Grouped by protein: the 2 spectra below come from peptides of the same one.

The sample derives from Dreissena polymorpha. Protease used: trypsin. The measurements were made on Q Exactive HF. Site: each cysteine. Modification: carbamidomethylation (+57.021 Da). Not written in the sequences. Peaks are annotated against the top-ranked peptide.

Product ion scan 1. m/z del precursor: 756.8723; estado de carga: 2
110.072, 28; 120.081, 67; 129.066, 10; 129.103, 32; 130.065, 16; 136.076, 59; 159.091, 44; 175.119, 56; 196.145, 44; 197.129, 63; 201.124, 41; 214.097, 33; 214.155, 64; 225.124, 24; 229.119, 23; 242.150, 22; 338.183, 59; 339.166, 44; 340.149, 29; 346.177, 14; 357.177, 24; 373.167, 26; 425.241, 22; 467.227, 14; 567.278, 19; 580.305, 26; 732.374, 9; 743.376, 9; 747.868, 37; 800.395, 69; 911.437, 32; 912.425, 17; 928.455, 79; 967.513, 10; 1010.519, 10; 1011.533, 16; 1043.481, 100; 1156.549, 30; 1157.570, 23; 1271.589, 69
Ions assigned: y1 +R at 175.119, y2 +Y at 338.183, y3 +E at 467.227, y4 +L at 580.305, y5 +Y at 743.376, y6 +G at 800.395, y7 +Q at 928.455, y8 +D at 1043.481, y10 +DI at 1271.589, b2 +QL at 242.150, b3 +D at 357.177, y7-NH3 at 911.437, b2-NH3 at 225.124, b3-H2O at 339.166, b3-NH3 at 340.149, b5-H2O at 567.278, a2 at 214.155, precursor-H2O 2+ at 747.868, int. LD-CO at 201.124, int. LD at 229.119, Y immonium at 136.076
Candidates: {"QLDIDQGYLEYR": "99%"}

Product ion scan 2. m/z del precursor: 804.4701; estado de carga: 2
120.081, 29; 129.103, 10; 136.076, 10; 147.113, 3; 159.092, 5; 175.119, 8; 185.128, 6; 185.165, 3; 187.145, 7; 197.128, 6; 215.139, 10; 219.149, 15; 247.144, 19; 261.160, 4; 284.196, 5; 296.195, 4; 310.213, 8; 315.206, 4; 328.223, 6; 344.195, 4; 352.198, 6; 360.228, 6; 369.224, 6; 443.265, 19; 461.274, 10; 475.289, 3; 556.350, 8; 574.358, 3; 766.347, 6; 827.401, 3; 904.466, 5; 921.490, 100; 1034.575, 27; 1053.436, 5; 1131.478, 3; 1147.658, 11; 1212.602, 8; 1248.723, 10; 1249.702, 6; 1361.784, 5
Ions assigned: y1 +R at 175.119, y3 +PP at 369.224, y8 at 921.490, y9 +L at 1034.575, y10 +L at 1147.658, y12 +IT at 1361.784, b2 +FV at 247.144, b3 +I at 360.228, b4 +T at 461.274, b5 +L at 574.358, y3-NH3 at 352.198, y8-NH3 at 904.466, b4-H2O at 443.265, b5-H2O at 556.350, a2 at 219.149, int. IT-CO at 187.145, int. PV at 197.128, int. IT at 215.139, int. LPV at 310.213, int. ITL at 328.223, F immonium at 120.081
Candidates: {"FVITLLPVNNQPPR": "99%"}

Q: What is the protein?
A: Calx-beta domain-containing protein (DPMN_033043, A0A9D4M330).